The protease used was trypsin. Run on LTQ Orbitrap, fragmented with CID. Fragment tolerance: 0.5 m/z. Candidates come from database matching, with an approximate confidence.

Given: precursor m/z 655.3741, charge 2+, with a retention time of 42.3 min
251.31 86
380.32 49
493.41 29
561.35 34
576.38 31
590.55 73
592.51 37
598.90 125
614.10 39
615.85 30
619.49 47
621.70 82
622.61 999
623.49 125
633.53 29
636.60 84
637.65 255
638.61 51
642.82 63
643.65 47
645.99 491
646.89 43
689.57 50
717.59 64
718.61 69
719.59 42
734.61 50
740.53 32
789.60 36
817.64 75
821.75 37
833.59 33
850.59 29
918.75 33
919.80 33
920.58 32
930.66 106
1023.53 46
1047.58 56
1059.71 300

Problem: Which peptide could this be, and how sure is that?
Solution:
1. LHEIQISTGAIK [confident]

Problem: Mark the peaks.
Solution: b2+ 251.31; b3+ 380.32; b4+ 493.41; y6+ 576.38; y11++ 598.90; p-H2O++ 645.99; y7+ 689.57; b6-NH3+ 717.59; b6+ 734.61; y8+ 817.64; y9+ 930.66; y10+ 1059.71

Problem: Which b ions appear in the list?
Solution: b2, b3, b4 and b6.